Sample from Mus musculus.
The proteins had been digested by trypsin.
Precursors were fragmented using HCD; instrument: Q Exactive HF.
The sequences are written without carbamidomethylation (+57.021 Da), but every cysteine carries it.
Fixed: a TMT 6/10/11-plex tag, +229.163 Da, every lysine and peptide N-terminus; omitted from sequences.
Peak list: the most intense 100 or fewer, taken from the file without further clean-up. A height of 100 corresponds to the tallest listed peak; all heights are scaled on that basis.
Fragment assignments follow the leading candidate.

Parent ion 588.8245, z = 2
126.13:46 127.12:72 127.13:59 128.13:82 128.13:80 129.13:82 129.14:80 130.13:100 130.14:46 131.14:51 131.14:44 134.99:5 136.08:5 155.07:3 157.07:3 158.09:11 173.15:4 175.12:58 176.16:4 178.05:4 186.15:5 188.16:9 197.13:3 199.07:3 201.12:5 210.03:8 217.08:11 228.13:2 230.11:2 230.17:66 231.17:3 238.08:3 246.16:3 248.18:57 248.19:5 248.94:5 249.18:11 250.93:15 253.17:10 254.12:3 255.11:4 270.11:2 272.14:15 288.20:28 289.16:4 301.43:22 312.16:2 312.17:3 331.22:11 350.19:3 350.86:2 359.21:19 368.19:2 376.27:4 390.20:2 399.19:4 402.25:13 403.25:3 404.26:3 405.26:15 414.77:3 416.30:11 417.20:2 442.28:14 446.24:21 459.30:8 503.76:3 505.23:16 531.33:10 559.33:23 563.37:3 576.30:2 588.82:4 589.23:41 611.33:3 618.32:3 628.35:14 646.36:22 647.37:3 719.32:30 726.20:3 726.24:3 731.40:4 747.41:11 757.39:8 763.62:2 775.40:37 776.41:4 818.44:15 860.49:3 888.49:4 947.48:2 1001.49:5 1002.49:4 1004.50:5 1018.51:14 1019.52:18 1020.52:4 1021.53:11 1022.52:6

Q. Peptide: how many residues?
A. A total of 8 residues.

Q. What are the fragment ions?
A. 175.12 is y1 +R; 289.16 is y2 +N; 402.25 is y3 +I; 618.32 is y5 +SE; 731.40 is y6 +L; 818.44 is y7 +S; 359.21 is b1 +E; 446.24 is b2 +S; 559.33 is b3 +L; 646.36 is b4 +S; 775.40 is b5 +E; 888.49 is b6 +I; 158.09 is y1-NH3; 272.14 is y2-NH3; 628.35 is b4-H2O; 757.39 is b5-H2O; 331.22 is a1; 531.33 is a3; 747.41 is a5; 860.49 is a6; 588.82 is parent++; 417.20 is int(SLSE); 230.17 is cleaved tag; 126.13 is reporter; 127.12 is reporter; 127.13 is reporter; 128.13 is reporter; 128.13 is reporter; 129.13 is reporter; 129.14 is reporter; 130.13 is reporter; 130.14 is reporter; 131.14 is reporter; 131.14 is reporter; 231.17 is cleaved tag isotope; 403.25 is y3 isotope; 647.37 is b4 isotope; 776.41 is b5 isotope

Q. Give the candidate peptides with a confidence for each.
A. ESLSEINR, 99%

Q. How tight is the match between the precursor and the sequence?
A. The calculated m/z equals 588.8247; accordingly, the error equals -0.4 ppm.

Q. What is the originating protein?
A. Rho family-interacting cell polarization regulator 2 (Ripor2, Q80U16), residues 199 to 206.

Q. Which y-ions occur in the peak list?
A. y1, y2, y3, y5, y6 and y7.